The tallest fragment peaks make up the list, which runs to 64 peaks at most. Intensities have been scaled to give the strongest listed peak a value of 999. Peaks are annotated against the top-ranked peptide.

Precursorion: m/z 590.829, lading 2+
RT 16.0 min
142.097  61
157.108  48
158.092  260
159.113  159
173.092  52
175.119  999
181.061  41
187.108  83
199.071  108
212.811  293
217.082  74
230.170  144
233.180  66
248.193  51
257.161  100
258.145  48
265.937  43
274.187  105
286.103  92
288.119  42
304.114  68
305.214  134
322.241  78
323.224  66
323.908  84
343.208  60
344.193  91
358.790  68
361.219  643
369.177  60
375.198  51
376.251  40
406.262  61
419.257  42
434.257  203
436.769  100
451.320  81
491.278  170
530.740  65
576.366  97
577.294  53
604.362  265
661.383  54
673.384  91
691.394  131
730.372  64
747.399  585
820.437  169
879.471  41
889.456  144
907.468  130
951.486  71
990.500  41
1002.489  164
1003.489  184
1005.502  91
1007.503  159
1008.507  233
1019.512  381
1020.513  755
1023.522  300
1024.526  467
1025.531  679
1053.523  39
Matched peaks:
* 175.119 = y(1) +R
* 274.187 = y(2) +V
* 361.219 = y(3) +S
* 577.294 = y(5) +SE
* 747.399 = y(7) +GL
* 434.257 = b(1) +(+304.21)-E
* 491.278 = b(2) +G
* 604.362 = b(3) +L
* 691.394 = b(4) +S
* 820.437 = b(5) +E
* 907.468 = b(6) +S
* 157.108 = y(1)-H2O
* 158.092 = y(1)-NH3
* 257.161 = y(2)-NH3
* 343.208 = y(3)-H2O
* 344.193 = y(3)-NH3
* 730.372 = y(7)-NH3
* 673.384 = b(4)-H2O
* 889.456 = b(6)-H2O
* 406.262 = a(1)
* 576.366 = a(3)
* 879.471 = a(6)
* 159.113 = SV-CO internal
* 187.108 = SV internal
* 199.071 = SE-H2O internal
* 217.082 = SE internal
* 258.145 = GLS internal
* 286.103 = SES-H2O internal
* 304.114 = SES internal
* 305.214 = intact tag
Top hit: (+304.21)-EGLSESVR, probability 99%
Chemical formula: C43[13C]7H86N12[15N]2O18
Intensity explained: 51%
Bonds covered: 7 of 7
Precursor neutral mass: 1179.643 Da

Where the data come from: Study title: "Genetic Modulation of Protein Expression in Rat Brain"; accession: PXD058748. The sample derives from Rattus norvegicus. Digested with trypsin. The mass spectrometer used was Orbitrap Fusion, with HCD as the fragmentation method.